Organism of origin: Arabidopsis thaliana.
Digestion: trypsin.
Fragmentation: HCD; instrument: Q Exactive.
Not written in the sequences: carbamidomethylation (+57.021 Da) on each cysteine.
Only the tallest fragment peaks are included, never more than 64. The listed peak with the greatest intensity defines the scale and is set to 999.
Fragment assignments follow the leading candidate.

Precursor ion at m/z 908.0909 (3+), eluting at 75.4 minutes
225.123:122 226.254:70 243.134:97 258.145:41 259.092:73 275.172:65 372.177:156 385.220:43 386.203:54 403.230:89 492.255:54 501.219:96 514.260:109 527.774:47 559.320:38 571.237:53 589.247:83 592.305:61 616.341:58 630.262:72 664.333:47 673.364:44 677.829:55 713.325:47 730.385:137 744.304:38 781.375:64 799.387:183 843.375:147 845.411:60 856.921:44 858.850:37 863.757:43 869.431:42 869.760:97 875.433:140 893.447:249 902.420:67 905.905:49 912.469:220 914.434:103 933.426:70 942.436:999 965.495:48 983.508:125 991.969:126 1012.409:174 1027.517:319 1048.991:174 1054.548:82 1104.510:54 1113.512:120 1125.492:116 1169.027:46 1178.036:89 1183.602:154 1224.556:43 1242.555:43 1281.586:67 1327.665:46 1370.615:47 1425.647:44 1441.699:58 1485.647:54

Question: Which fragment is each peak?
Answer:
1027.52 y11-H3PO4
912.47 b8
799.39 b7
1012.41 y10
875.43 parent-H3PO4+++
730.39 y8
983.51 b9
1125.49 y11
514.26 y11-H3PO4++
914.43 y10-H3PO4
403.23 y3
589.25 b5
1054.55 b10
1281.59 y13
902.42 parent-NH3+++
275.17 y2
781.38 b7-H2O
845.41 y9
616.34 y6
677.83 b13++
492.26 b9++
386.20 y3-NH3
571.24 b5-H2O
905.91 y19++
965.50 b9-H2O
527.77 b10++
664.33 y15-H3PO4++
713.33 y15++
1327.67 y15-H3PO4
856.92 y19-H3PO4++
673.36 y7
1425.65 y15
385.22 y3-H2O
1224.56 y12
258.15 y2-NH3
559.32 y5

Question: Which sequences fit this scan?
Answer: ESEKDPLIAAENGSGVLS[+79.9663]DGGGGVQQK
Match confidence: very strong, 99%
Other contenders: none

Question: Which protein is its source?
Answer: UDP-xylose transporter 3 (UXT3, Q8RXL8), residues 317 to 343 (other genes whose proteins hold it: 2).

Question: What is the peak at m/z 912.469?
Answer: Ion b8 is the peak at m/z 912.469: the first 8 residues (ESEKDPLI), charge 1+.

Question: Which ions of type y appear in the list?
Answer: y2, y3, y5, y6, y7, y8, y9, y10, y11, y12, y13, y15 and y19.